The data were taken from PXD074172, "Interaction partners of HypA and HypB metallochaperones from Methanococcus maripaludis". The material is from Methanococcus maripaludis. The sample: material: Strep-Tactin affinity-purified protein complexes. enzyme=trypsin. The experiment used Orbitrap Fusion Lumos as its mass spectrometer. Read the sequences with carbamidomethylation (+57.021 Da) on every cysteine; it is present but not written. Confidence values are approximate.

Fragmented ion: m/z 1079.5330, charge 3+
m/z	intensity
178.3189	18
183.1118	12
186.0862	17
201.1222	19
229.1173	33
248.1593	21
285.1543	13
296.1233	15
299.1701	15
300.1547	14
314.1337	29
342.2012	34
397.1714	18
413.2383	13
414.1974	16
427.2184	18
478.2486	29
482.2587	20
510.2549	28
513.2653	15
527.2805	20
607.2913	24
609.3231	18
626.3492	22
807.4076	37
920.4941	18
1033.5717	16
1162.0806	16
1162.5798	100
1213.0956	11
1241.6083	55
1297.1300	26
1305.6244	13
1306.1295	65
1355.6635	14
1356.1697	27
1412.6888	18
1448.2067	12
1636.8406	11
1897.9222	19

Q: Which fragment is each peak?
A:
y2 +TK 248.1593
y4 +TE 478.2486
y5 +E 607.2913
y7 +SI 807.4076
y8 +L 920.4941
y9 +L 1033.5717
y16 1897.9222
y20++ 1162.5798
y21++ +T 1213.0956
y22++ +G 1241.6083
y23++ +E 1306.1295
y24++ +V 1355.6635
y25++ +N 1412.6888
y26++ +A 1448.2067
b2 +LD 229.1173
b3 +I 342.2012
b4 +A 413.2383
b5 +N 527.2805
b6 +V 626.3492
y23-H2O++ 1297.1300
b5-NH3 510.2549
b6-NH3 609.3231
a2 201.1222
AN internal 186.0862
ANV internal 285.1543
PSE-H2O internal 296.1233
IAN internal 299.1701
DIA internal 300.1547
PSE internal 314.1337
DIAN internal 414.1974
PSEI internal 427.2184
y24++ isotope 1356.1697

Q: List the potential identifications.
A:
#1 LDIANVEGTPSEIFN[Deamidated]DTEKELLSIETETK [90%]

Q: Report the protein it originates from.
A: A-type ATP synthase subunit I (HNP87_000692, A0A7J9S4Q7), residues 236 to 264; number of other genes with the same peptide: 7.

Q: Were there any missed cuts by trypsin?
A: Total missed: 1 (after K19).

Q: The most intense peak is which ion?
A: mz=1162.5798; ion=y20++; description=the last 20 residues (PSEIFNDTEKELLSIETETK), charge 2+

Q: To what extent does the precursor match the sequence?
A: The expected m/z is 1079.5363, making the error -3.1 ppm.